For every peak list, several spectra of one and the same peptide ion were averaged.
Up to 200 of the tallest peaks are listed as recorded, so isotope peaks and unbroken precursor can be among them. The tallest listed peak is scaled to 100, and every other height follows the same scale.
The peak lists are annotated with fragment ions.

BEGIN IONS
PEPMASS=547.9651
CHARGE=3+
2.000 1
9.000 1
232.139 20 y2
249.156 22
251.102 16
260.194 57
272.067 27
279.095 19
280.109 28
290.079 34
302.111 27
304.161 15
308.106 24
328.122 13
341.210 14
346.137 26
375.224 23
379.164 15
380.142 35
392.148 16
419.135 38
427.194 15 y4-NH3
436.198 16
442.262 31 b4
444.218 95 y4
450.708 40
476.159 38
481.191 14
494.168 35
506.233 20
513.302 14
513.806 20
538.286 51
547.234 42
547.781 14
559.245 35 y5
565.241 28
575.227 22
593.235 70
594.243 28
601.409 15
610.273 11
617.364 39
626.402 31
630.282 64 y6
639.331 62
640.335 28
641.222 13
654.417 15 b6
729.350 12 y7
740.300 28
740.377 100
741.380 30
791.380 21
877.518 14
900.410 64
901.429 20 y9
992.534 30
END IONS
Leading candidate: LSIQLVSATVADPDGR - 99%
Modified residues: none; Chemical formula: C70H120N20O25; Calculated monoisotopic mass: 1640.8733 Da; Cleavages seen: 8 of 15; Residues whose order the peaks leave open: L1-Q4, L5-V6, A8-T9, P13-D14, G15-R16

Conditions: Sample from Zea mays. Fragmentation type: CID.